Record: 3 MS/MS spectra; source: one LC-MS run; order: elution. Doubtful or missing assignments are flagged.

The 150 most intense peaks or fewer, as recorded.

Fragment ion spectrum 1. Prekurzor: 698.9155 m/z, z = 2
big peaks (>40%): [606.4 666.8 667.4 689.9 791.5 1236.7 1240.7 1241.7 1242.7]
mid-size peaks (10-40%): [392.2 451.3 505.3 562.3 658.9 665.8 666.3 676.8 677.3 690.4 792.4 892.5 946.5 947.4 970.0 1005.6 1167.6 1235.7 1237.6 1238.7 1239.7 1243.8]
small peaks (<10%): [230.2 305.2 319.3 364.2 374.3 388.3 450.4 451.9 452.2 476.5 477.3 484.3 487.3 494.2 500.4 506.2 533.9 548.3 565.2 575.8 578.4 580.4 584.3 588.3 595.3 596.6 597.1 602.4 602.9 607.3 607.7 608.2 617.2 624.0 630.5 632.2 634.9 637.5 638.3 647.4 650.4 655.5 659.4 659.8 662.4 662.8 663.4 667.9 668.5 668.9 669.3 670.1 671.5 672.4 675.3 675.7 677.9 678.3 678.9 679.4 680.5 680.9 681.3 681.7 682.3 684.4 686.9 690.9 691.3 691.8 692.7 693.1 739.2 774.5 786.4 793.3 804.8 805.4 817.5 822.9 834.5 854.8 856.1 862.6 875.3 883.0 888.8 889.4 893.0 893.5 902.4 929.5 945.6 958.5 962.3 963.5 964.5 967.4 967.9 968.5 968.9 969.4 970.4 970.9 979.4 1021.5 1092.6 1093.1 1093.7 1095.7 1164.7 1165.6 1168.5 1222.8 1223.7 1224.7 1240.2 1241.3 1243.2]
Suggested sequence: [TMTpro]-SITPNEK[TMTpro] (moderate, 70%); or another sequence or form (very low, 30%)
Fragment assignments:
791.5: y4
606.4: b3
689.9: prec-H2O²⁺
451.3: y1
892.5: y5
946.5: b6
505.3: b2
392.2: b1
1005.6: y6
792.4: y4+i
677.3: y3-NH3
562.3: y2-H2O
947.4: b6+i
487.3: b2-H2O
580.4: y2
774.5: y4-NH3
817.5: b5
588.3: b3-H2O
607.3: b3+i
477.3: a2
578.4: a3
506.2: b2+i
364.2: a1

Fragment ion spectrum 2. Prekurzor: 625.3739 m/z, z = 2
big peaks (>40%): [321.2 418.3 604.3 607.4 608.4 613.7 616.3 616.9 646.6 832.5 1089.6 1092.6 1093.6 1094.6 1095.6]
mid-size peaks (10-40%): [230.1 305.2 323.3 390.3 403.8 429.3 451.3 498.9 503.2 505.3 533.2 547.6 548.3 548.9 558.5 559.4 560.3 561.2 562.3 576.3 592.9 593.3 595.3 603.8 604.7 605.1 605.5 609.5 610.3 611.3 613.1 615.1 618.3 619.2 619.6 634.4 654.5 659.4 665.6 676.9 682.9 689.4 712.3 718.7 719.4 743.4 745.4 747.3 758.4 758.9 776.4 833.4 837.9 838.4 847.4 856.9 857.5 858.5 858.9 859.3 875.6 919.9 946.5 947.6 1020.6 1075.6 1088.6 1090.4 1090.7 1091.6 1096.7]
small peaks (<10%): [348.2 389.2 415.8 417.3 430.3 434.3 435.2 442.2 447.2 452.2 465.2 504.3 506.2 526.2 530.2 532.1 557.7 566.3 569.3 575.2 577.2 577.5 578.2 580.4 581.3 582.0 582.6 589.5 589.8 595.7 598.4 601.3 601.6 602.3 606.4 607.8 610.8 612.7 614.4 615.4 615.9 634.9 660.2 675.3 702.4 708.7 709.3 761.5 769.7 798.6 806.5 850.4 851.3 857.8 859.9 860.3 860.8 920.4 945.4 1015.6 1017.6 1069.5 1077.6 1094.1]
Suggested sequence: [TMTpro]-ISAISVAER (high, 95%)
Mass error: -2.4 ppm
Explained intensity: 20%
Bonds covered: 8 of 8
Order not shown by the fragments: none
Fragment assignments:
832.5: y8
616.3: prec-H2O²⁺
418.3: b1
561.2: y5
1075.6: b8
833.4: y8+i
776.4: b5
857.5: b6-H2O
689.4: b4
548.3: a3
946.5: b7
390.3: a1
758.4: b5-H2O
562.3: y5+i
745.4: y7
505.3: b2
875.6: b6
576.3: b3
947.6: b7+i

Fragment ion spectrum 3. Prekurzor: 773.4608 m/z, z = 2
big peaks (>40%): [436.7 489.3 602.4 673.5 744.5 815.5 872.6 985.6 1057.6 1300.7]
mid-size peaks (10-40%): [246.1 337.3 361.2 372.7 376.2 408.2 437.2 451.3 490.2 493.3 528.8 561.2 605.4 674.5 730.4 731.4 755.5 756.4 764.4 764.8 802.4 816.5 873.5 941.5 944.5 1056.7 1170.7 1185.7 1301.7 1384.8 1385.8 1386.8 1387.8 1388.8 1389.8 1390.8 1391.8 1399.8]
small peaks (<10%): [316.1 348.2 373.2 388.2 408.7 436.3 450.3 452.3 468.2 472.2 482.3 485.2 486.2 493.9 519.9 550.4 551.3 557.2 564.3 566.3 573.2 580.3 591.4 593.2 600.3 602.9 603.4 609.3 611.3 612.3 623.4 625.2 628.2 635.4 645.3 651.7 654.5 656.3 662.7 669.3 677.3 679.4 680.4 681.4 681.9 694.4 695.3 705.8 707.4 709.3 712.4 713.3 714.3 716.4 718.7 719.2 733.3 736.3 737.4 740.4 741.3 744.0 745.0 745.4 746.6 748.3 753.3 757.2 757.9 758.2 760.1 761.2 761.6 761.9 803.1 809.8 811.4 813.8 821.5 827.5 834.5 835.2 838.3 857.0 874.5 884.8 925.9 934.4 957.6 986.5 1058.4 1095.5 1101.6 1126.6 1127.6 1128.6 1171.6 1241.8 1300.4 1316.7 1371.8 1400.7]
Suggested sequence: no confident match

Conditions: Organism(s): Homo sapiens. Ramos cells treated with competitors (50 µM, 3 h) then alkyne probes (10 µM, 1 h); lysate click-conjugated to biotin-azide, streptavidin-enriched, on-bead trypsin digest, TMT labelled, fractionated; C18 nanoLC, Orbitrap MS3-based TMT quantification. Experimental condition: strain: Ramos; material: cells; extract: streptavidin enrichment of probe-labelled proteins (protein-directed ABPP); method: TMT multiplex, MS3, Orbitrap; multiplexed conditions: DMSO or competitors FWG-1A, FWG-1B, FWG-2A, FWG-2B (50 µM, 3 h) followed by alkyne probes FWG-3A, FWG-3B, FWG-4A, FWG-4B (10 µM, 1 h); fraction: 07. The protease here was trypsin. Fragmentation by CID. Fragment tolerance: 0.5 m/z.